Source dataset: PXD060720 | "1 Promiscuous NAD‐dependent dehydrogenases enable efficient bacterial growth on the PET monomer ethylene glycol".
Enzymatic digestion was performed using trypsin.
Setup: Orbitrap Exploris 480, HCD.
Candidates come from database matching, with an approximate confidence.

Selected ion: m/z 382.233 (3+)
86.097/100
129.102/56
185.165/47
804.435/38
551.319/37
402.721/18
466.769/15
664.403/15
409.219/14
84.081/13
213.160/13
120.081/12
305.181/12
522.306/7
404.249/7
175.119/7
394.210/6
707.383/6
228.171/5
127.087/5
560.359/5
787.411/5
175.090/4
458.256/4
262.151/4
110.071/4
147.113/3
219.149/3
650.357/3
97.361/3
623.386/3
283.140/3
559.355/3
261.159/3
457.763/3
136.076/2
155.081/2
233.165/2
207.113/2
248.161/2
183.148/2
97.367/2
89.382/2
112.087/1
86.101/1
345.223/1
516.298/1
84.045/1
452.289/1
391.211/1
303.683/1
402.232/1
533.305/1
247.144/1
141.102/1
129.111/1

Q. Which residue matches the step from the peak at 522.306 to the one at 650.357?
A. The spacing of 128.051 matches glutamine (Q), whose residue mass is 128.059.

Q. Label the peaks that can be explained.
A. 175.119 [y1] | 262.151 [y2] | 409.219 [y3] | 522.306 [y4] | 650.357 [y5] | 707.383 [y6] | 804.435 [y7] | 402.721 [y7++] | 466.769 [y8++] | 516.298 [y9++] | 213.160 [b2] | 623.386 [b6] | 391.211 [y3-H2O] | 787.411 [y7-NH3] | 394.210 [y7-NH3++] | 457.763 [y8-H2O++] | 458.256 [y8-NH3++] | 303.683 [b6-NH3++] | 185.165 [a2] | 127.087 [PG-CO internal] | 155.081 [PG internal] | 228.171 [VK internal] | 233.165 [IF-CO internal] | 261.159 [IF internal] | 283.140 [PGQ internal] | 84.045 [imm. Q-NH3] | 84.081 [imm. K-NH3] | 86.097 [imm. L/I] | 112.087 [imm. R-NH3] | 120.081 [imm. F]

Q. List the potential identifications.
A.
  IVKPGQIFSR - 99%

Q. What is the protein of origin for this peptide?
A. NAD-dependent epimerase/dehydratase (Pden_0402, A1AZ22), residues 172 to 181.

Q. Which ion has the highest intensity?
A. That peak, m/z 86.097, is imm. L/I: the immonium ion of leucine or isoleucine.

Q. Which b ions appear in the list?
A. b2 and b6.

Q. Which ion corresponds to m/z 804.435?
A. The identity of the m/z 804.435 peak is y7: the last 7 residues (PGQIFSR), charge 1+.